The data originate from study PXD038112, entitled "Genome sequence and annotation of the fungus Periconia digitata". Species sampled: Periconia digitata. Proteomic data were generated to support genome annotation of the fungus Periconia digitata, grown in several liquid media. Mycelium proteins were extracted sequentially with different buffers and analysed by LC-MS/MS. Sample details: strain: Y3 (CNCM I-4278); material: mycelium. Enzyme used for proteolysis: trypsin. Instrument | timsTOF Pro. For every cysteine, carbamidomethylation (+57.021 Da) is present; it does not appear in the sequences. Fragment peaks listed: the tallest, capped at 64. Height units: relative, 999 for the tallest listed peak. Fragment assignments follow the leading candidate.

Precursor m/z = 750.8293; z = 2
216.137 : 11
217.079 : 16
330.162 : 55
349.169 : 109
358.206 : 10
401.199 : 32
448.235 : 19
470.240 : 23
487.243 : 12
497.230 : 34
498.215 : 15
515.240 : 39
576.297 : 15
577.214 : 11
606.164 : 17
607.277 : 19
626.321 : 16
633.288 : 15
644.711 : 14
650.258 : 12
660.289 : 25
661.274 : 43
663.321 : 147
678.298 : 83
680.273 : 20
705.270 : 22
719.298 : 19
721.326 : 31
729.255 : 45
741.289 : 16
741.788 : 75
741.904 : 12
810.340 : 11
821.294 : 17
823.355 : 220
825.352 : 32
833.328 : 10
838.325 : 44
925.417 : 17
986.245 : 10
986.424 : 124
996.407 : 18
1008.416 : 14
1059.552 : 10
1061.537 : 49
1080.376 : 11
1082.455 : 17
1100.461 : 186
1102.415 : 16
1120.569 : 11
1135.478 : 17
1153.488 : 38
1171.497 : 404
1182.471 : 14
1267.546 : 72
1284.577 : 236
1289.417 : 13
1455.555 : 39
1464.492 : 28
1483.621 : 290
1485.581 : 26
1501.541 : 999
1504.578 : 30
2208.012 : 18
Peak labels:
m/z 349.169: y3 +SDK
m/z 448.235: y4 +V
m/z 576.297: y5 +Q
m/z 663.321: y6 +S
m/z 823.355: y7 +C
m/z 986.424: y8 +Y
m/z 1100.461: y9 +N
m/z 1171.497: y10 +A
m/z 1284.577: y11 +I
m/z 217.079: b2 +SE
m/z 330.162: b3 +I
m/z 401.199: b4 +A
m/z 515.240: b5 +N
m/z 678.298: b6 +Y
m/z 838.325: b7 +C
m/z 1082.455: y9-H2O
m/z 1153.488: y10-H2O
m/z 1267.546: y11-NH3
m/z 497.230: b5-H2O
m/z 498.215: b5-NH3
m/z 660.289: b6-H2O
m/z 661.274: b6-NH3
m/z 821.294: b7-NH3
m/z 1135.478: b10-NH3
m/z 487.243: a5
m/z 810.340: a7
Match: SEIANYCSQVSDK, 0.99
PTMs: only the fixed ones
Elemental formula: C61H97N17O25S
Explained intensity: 50%
Bonds covered: 9 of 12
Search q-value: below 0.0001
From protein: GRIP domain-containing protein (PDIGIT_LOCUS13170, A0A9W4UTF3)
Location: 746-758
Protein's organism: Periconia digitata
Neutral mass: 1499.644 Da